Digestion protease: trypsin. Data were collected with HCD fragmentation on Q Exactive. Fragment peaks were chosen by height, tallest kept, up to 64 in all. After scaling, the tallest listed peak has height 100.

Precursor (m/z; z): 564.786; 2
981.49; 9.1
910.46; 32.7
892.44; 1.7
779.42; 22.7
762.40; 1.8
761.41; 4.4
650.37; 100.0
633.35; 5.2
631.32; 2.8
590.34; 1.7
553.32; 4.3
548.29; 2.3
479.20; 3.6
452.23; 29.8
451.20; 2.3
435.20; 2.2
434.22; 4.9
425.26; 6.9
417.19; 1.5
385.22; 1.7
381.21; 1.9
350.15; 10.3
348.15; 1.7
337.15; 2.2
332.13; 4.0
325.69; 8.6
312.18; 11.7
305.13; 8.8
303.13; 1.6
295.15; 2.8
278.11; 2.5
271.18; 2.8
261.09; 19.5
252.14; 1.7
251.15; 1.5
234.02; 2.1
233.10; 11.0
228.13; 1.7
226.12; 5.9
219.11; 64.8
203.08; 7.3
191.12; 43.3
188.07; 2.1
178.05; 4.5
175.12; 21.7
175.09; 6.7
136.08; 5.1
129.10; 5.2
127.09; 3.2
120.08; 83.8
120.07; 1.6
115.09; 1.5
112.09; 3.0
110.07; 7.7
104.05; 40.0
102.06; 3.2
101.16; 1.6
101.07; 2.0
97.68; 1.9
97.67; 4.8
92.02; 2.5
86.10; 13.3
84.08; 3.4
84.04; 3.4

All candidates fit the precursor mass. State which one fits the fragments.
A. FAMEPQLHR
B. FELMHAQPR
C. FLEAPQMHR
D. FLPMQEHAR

Choose A, FAMEPQLHR. Count the b and y ions that match: 12 for A, 2 for B, 3 for C and 2 for D.

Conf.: firm, 99%
Peak assignments:
mz,ion
650.37,y_5
120.08,Imm-F
219.11,b_2
191.12,a_2
104.05,Imm-M
910.46,y_7
779.42,y_6
175.12,y_1
261.09,internal ME
86.10,Imm-L/I
312.18,y_2
233.10,internal ME-CO
350.15,b_3
981.49,y_8
325.69,y_5²⁺
110.07,Imm-H
203.08,internal AM
425.26,y_3
175.09,internal AM-CO
226.12,internal PQ
633.35,y_5-NH3
761.41,y_6-H2O
553.32,y_4
332.13,internal AME
479.20,b_4
84.04,Imm-E-H2O
102.06,Imm-E
112.09,Imm-R-NH3
295.15,y_2-NH3
451.20,a_4
101.07,Imm-Q
381.21,y_6-H2O²⁺
892.44,y_7-H2O
251.15,internal LH